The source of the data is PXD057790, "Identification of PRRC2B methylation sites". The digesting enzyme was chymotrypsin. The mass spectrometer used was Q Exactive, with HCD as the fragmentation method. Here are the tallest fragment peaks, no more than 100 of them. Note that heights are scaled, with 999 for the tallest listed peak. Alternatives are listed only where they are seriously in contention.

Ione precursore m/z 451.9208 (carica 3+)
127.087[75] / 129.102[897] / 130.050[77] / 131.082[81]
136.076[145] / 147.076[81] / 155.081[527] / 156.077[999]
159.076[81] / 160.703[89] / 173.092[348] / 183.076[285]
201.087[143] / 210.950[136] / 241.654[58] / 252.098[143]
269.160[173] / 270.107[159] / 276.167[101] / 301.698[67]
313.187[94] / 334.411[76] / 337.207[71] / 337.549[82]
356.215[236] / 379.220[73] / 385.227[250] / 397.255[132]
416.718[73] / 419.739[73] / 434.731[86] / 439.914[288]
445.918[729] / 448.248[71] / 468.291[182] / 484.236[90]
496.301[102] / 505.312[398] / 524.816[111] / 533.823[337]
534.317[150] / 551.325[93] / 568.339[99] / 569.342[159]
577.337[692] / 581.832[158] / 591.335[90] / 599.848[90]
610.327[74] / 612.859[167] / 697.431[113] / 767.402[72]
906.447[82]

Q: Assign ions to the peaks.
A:
156.077,y1+
445.918,precursor-H2O+++
577.337,y11++
155.081,int GP
505.312,y9++
173.092,a2+
533.823,y10++
183.076,b2-H2O+
385.227,y11+++
356.215,y10+++
468.291,y4+
269.160,y2+
612.859,y12++
270.107,b3-H2O+
569.342,y5+
201.087,b2+
397.255,y3+
697.431,y6+
524.816,y10-H2O++
496.301,y9-H2O++
276.167,y5-H2O++
568.339,y11-H2O++
313.187,int PSK
551.325,y5-H2O+
591.335,b12-NH3++
599.848,b12++
434.731,b9-H2O++
131.082,int AS-CO
159.076,int AS
127.087,int GP-CO
767.402,b8-H2O+

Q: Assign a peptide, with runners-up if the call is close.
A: EASGPSKKTAKLH (prob. 0.99)